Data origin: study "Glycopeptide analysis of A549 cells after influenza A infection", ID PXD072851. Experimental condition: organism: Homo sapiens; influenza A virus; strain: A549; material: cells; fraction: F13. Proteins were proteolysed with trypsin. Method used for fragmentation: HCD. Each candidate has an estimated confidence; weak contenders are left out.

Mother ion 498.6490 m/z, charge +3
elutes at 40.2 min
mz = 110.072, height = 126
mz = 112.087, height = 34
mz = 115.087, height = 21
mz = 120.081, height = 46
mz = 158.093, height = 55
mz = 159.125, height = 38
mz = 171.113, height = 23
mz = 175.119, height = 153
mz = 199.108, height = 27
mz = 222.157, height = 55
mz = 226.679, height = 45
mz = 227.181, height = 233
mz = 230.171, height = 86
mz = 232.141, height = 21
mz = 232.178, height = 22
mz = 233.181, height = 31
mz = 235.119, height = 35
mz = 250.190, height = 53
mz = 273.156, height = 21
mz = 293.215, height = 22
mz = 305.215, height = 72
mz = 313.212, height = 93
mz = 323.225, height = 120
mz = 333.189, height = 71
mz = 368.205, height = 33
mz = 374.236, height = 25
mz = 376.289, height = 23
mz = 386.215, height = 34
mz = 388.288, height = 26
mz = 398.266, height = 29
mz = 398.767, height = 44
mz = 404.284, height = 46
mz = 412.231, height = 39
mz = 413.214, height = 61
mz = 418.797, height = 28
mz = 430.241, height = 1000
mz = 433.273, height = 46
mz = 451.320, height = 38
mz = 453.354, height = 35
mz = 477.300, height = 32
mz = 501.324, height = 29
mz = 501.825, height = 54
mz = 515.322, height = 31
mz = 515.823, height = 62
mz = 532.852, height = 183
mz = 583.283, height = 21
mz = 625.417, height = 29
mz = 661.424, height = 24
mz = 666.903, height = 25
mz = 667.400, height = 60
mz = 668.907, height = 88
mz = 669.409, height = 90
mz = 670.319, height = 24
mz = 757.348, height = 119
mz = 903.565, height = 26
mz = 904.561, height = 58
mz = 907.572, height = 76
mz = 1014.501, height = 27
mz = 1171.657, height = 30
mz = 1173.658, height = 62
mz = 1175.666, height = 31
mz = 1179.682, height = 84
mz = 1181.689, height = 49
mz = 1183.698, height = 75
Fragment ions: 112.09 [immonium R-NH3], 158.09 [y1-NH3], 175.12 [y1], 232.14 [y2], 305.22 [whole tag], 333.19 [y3], 376.29 [a1], 404.28 [b1], 412.23 [y4-H2O], 413.21 [y4-NH3], 418.80 [b2++], 430.24 [y4], 532.85 [b4++], 661.42 [K[+304.2071]LD internal]
Rank 1: [+304.2071]-VK[+304.2071]LDPTGR [confident]
Chemical formula: C54[13C]14H118N14[15N]4O18; Precursor error: +1.9 ppm; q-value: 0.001; Source protein: Alpha-mannosidase 2C1 (MAN2C1, Q9NTJ4); Position in protein: 696-703; Order taken from the database: L3-D4